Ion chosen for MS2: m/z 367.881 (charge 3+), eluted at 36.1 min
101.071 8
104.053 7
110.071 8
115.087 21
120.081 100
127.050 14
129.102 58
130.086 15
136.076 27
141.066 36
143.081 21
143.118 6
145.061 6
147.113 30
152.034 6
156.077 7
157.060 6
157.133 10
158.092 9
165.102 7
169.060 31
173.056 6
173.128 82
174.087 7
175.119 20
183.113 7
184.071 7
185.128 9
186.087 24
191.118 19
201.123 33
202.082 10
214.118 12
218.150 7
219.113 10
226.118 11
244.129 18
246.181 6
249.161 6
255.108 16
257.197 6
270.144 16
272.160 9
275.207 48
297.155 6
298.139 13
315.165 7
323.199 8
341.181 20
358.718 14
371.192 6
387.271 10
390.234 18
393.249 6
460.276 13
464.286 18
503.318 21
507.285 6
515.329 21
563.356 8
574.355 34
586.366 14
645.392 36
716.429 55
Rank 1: ANSLAAALDKK - 0.99
PTMs: none
Calculated monoisotopic mass: 1100.6190 Da
Matched intensity: 41%
Backbone bonds with an ion: 8 of 10
Protein match: Myosin-3 (MYH3, P11055)
Location: 1436-1446
Protein's organism: Homo sapiens
Residues whose order the peaks leave open: A1-N2, S3-L4
Fragment assignments: y1 147.113, y2 275.207, y3 390.234, y4 503.318, y5 574.355, y6 645.392, y6++ 323.199, y7 716.429, y7++ 358.718, b2 186.087, y1-H2O 129.102, y1-NH3 130.086, y2-H2O 257.197, y10-NH3++ 507.285, b2-NH3 169.060, b3-H2O 255.108, a2 158.092, internal AAA 214.118, internal SLA 272.160, internal NSL-H2O 297.155, internal NSL 315.165, internal AALD 371.192

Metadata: Sampled organism(s): Homo sapiens. Proteolysis was carried out with trypsin. Method used for fragmentation: HCD.